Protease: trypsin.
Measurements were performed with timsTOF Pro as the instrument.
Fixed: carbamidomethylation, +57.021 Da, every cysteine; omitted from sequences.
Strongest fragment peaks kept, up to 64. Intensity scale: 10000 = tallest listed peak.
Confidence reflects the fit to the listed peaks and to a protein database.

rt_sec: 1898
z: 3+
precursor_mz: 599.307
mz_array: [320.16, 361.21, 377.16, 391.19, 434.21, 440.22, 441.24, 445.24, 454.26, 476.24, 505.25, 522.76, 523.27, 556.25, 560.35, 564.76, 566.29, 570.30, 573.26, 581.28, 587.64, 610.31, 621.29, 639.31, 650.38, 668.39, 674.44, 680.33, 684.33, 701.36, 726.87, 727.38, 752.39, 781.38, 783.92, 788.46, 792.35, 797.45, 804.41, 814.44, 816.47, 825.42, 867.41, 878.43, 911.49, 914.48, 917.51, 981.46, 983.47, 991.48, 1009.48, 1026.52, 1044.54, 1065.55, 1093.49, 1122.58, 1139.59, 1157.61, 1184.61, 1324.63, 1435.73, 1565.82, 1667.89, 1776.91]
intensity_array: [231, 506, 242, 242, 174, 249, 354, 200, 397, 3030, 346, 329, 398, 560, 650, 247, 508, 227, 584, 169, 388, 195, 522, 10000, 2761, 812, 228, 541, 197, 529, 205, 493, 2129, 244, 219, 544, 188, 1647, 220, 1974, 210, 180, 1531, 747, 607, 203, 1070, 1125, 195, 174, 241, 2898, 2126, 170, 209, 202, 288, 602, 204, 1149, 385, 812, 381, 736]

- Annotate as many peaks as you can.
  361.21 -> y(3) +SVR | 476.24 -> y(4) +D | 639.31 -> y(5) +Y | 320.16 -> y(5)^2 | 752.39 -> y(6) +L | 867.41 -> y(7) +D | 434.21 -> y(7)^2 | 981.46 -> y(8) +N | 564.76 -> y(9)^2 +F | 1324.63 -> y(11) +PV | 726.87 -> y(12)^2 +K | 1565.82 -> y(13) +L | 668.39 -> b(6) | 1044.54 -> b(9) +FND | 522.76 -> b(9)^2 | 1157.61 -> b(10) +L | 1435.73 -> b(12) +YD | 621.29 -> y(5)-H2O | 556.25 -> y(9)-NH3^2 | 825.42 -> y(14)-NH3^2 | 454.26 -> b(4)-H2O | 650.38 -> b(6)-H2O | 797.45 -> b(7)-H2O | 911.49 -> b(8)-H2O | 1026.52 -> b(9)-H2O | 1139.59 -> b(10)-H2O | 570.30 -> b(10)-H2O^2 | 573.26 -> int. PVFND

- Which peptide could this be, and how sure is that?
  ETLKPVFNDLYDSVR
Probability: 0.99

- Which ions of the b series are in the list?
  b6, b9, b10 and b12.